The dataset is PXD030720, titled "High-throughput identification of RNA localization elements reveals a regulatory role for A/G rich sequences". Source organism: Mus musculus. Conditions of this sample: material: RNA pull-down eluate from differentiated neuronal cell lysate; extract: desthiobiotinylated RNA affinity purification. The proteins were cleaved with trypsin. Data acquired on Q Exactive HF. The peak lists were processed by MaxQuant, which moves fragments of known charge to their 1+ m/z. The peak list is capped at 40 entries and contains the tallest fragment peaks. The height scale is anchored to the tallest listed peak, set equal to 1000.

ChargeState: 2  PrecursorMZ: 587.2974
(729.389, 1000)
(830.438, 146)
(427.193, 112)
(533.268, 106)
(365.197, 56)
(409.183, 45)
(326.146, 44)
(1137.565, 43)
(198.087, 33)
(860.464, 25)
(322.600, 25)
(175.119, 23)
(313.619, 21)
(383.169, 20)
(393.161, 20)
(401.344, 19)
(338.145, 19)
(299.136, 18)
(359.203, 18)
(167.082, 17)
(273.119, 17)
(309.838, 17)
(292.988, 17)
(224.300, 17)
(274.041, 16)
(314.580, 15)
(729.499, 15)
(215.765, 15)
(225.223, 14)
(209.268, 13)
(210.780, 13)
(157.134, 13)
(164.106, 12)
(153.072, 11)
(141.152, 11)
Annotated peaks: 175.119: y1; 359.203: y3; 533.268: y5; 729.389: y7; 365.197: y7++; 830.438: y8; 326.146: b5-H2O; 427.193: b6-H2O; 273.119: internal GGGT
Best hit: AGGGTTPVSSPSR, very likely, 90%
PTMs: none
Calculated mass: 1172.5786 Da
Explained intensity: 75%
Bond coverage: 5 of 12
Organism: Mus musculus